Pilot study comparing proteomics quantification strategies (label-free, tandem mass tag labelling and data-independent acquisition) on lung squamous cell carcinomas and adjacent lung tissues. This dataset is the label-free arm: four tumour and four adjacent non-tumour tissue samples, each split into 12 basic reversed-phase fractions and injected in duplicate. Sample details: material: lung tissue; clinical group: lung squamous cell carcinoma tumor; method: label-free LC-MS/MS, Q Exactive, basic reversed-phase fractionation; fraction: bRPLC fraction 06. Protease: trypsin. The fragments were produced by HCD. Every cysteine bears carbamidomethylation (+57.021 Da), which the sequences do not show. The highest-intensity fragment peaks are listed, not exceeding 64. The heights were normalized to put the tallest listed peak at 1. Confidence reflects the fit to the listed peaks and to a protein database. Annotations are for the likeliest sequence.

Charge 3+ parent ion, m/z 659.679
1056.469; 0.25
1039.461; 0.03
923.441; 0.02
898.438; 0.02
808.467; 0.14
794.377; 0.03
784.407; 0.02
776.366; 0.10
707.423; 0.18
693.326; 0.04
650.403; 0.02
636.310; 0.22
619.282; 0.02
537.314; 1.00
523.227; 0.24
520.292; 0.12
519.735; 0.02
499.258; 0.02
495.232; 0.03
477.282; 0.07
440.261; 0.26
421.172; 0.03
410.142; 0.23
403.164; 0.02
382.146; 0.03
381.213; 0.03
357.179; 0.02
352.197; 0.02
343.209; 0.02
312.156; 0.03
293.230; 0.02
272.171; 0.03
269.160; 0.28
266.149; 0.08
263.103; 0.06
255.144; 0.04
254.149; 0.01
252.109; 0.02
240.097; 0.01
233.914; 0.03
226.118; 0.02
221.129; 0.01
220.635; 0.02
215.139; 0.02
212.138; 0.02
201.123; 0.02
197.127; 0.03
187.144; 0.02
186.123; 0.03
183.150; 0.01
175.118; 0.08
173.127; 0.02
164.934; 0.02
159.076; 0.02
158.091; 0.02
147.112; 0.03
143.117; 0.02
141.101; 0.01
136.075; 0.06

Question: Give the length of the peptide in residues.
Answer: It contains 18 residues.

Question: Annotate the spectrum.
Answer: y1 +R = 175.118; y2 +P = 272.171; y3 +A = 343.209; y4 +P = 440.261; y4^2+ = 220.635; y5 +P = 537.314; y5^2+ = 269.160; y6 +I = 650.403; y7 +G = 707.423; y8 +T = 808.467; b3 +[Carbamyl]-DNH = 410.142; b4 +L = 523.227; b5 +L = 636.310; b6 +G = 693.326; b7 +T = 794.377; b9 +FD = 1056.469; y1-NH3 = 158.091; y2-NH3 = 255.144; y5-NH3 = 520.292; b5-NH3 = 619.282; b7-H2O = 776.366; b8-H2O = 923.441; b9-H2O^2+ = 519.735; a3 = 382.146; a4 = 495.232; int GT = 159.076; int LT-CO = 187.144; int LT-H2O = 197.127; int LT = 215.139; int NH = 252.109; int FD = 263.103; int PPA = 266.149; int GTFD = 421.172

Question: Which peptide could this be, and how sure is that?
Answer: [Carbamyl]-DNHLLGTFDLTGIPPAPR (0.99)

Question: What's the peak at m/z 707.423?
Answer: That peak, m/z 707.423, is y7: the last 7 residues (GIPPAPR), charge 1+.

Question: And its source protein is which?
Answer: Endoplasmic reticulum chaperone BiP (HSPA5, P11021), residues 475 to 492.

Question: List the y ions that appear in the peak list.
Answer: y1, y2, y3, y4, y5, y6, y7 and y8.

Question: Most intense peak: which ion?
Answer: At m/z 537.314 the ion is y5, which denotes the last 5 residues (PPAPR), charge 1+.